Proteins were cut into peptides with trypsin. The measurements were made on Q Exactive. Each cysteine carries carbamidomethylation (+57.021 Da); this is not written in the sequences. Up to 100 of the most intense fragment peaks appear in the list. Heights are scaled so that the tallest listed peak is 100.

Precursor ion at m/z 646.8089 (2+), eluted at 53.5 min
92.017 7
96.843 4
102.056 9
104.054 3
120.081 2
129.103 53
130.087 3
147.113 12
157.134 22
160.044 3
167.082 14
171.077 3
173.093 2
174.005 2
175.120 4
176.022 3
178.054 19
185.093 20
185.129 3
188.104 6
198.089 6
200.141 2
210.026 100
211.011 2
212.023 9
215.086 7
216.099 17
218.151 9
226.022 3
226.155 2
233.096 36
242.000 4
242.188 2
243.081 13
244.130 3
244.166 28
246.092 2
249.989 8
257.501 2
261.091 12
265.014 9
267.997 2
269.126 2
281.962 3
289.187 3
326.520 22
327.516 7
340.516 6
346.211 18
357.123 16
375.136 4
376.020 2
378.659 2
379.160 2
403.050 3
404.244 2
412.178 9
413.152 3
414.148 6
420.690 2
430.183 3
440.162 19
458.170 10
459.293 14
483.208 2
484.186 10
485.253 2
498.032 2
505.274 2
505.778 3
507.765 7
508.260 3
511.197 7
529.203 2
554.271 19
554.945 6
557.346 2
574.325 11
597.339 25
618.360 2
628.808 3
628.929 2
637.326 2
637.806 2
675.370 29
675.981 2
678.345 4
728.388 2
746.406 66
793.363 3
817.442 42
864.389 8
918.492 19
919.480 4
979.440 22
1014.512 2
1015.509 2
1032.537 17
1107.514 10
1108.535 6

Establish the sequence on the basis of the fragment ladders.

Precursor (2+) at m/z 646.8089: neutral mass 1291.603 Da.

We read the y series from the C-terminus, starting from water plus a proton (19.018):
y1 147.113: +128.095 = K
y2 218.151: +71.038 = A
y3 289.187: +71.036 = A
y4 346.211: +57.024 = G
y5 459.293: +113.082 = L/I
y6 574.325: +115.032 = D
y7 675.370: +101.045 = T
y8 746.406: +71.036 = A
y9 817.442: +71.036 = A
y10 918.492: +101.050 = T
y11 1032.537: +114.045 = N
From the last y ion up to MH+: 260.07 = perhaps E + M (order unknown)

b series (read from the N-terminus; start 1.007, a proton):
b2 261.091: +260.084 = perhaps E + M (order unknown)
b3 375.136: +114.045 = N

Combined: [260.084 Da]NTAATDLGAAK. These steps give only the mass of each gap. L stands for leucine or isoleucine, which have the same mass.

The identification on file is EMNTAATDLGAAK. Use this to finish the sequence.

260.084 Da is EM, whose residues add up to 260.083.
Total: 1291.608 Da calculated, 1291.603 Da from the precursor.

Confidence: 0.99
Assigned peaks: [(102.06, "a(1)"), (104.05, "Imm-M"), (129.10, "y(1)-H2O"), (130.09, "y(1)-NH3"), (147.11, "y(1)"), (200.14, "y(2)-H2O"), (218.15, "y(2)"), (233.10, "a(2)"), (243.08, "b(2)-H2O"), (244.13, "internal TAA"), (261.09, "b(2)"), (289.19, "y(3)"), (346.21, "y(4)"), (357.12, "b(3)-H2O"), (375.14, "b(3)"), (458.17, "b(4)-H2O"), (459.29, "y(5)"), (507.77, "y(11)-H2O++"), (508.26, "y(11)-NH3++"), (529.20, "b(5)-H2O"), (574.33, "y(6)"), (637.81, "parent-H2O++"), (675.37, "y(7)"), (746.41, "y(8)"), (817.44, "y(9)"), (918.49, "y(10)"), (1015.51, "y(11)-NH3"), (1032.54, "y(11)")]